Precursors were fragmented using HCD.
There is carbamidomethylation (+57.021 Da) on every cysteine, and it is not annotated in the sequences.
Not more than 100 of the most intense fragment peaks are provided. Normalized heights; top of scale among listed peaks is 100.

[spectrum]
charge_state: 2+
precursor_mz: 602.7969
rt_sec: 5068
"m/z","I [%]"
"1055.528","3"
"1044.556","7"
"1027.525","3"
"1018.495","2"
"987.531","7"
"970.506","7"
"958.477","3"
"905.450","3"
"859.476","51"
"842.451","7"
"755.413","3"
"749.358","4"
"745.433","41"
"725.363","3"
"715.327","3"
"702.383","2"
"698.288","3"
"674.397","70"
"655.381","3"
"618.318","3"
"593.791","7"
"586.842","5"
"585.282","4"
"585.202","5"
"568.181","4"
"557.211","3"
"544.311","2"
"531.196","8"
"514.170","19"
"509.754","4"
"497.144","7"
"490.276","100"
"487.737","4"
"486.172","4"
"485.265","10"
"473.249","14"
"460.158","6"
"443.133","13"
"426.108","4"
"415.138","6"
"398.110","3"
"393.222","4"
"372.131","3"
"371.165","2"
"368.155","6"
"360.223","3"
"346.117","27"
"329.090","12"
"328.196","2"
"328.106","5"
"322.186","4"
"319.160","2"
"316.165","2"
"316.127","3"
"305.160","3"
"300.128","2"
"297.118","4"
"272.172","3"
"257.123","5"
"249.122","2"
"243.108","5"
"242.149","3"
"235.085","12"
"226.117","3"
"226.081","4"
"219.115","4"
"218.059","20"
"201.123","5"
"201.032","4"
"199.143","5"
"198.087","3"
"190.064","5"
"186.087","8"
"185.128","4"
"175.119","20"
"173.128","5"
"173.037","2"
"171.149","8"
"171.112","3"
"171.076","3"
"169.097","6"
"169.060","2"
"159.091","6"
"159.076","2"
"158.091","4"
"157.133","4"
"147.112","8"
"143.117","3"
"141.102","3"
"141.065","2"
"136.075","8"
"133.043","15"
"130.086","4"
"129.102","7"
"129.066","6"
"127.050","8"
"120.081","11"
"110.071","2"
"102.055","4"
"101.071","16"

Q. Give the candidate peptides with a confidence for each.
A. {"CGQNAALPAFR": 0.99}

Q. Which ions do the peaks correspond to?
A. {"y1": 175.119, "y2": 322.186, "y3": 393.222, "y4": 490.276, "y6": 674.397, "y7": 745.433, "y8": 859.476, "y9": 987.531, "y10": 1044.556, "b2": 218.059, "b3": 346.117, "b4": 460.158, "b5": 531.196, "y1-NH3": 158.091, "y2-NH3": 305.160, "y4-NH3": 473.249, "y8-NH3": 842.451, "y9-NH3": 970.506, "y10-NH3": 1027.525, "b3-H2O": 328.106, "b3-NH3": 329.090, "b4-NH3": 443.133, "b5-NH3": 514.170, "b6-NH3": 585.202, "b7-NH3": 698.288, "a1": 133.043, "a2": 190.064, "parent-H2O++": 593.791, "internal PA-CO": 141.102, "internal AL-CO": 157.133, "internal PA": 169.097, "internal AL": 185.128, "internal GQ": 186.087, "internal QN": 243.108, "internal NAA": 257.123, "internal GQN": 300.128, "internal PAF": 316.165, "internal GQNA": 371.165, "imm. Q": 101.071, "imm. F": 120.081}

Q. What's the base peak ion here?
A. Ion: y4. m/z: 490.276. Corresponds to the last 4 residues (PAFR), charge 1+.

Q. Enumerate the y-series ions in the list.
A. y1, y2, y3, y4, y6, y7, y8, y9 and y10.